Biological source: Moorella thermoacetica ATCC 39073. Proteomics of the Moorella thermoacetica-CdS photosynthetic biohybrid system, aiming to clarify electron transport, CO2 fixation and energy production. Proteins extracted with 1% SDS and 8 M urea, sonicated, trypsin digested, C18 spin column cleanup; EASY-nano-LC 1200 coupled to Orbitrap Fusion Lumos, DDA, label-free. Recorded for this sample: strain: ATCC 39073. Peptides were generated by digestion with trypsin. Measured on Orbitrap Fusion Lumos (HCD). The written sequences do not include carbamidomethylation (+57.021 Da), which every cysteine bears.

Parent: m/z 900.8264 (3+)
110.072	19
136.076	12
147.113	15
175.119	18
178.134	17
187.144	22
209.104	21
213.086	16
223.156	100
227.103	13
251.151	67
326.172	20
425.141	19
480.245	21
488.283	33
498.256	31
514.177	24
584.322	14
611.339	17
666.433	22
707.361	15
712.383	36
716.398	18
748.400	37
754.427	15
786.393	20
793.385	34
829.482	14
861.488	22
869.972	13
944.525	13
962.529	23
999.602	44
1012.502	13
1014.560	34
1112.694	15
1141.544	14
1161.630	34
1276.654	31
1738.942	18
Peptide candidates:
1) HIPDLTAITPEDGDLIGYIHLVAVK: high, 90%
Theoretical neutral mass: 2699.4534 Da | Mass error: +1.5 ppm | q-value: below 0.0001 | Measured neutral mass: 2699.457 Da
Fragment annotation:
110.072	19 <immonium H>
136.076	12 <immonium Y>
147.113	15 <y1>
175.119	18 <n/a>
178.134	17 <n/a>
187.144	22 <n/a>
209.104	21 <n/a>
213.086	16 <PD internal>
223.156	100 <a2>
227.103	13 <PE internal>
251.151	67 <b2>
326.172	20 <IPD internal>
425.141	19 <n/a>
480.245	21 <n/a>
488.283	33 <n/a>
498.256	31 <PDLTA internal>
514.177	24 <PEDGD internal>
584.322	14 <n/a>
611.339	17 <PDLTAI internal>
666.433	22 <y6>
707.361	15 <n/a>
712.383	36 <n/a>
716.398	18 <n/a>
748.400	37 <b7>
754.427	15 <n/a>
786.393	20 <n/a>
793.385	34 <n/a>
829.482	14 <n/a>
861.488	22 <b8>
869.972	13 <y16++>
944.525	13 <b9-H2O>
962.529	23 <b9>
999.602	44 <y9>
1012.502	13 <n/a>
1014.560	34 <n/a>
1112.694	15 <y10>
1141.544	14 <n/a>
1161.630	34 <n/a>
1276.654	31 <n/a>
1738.942	18 <y16>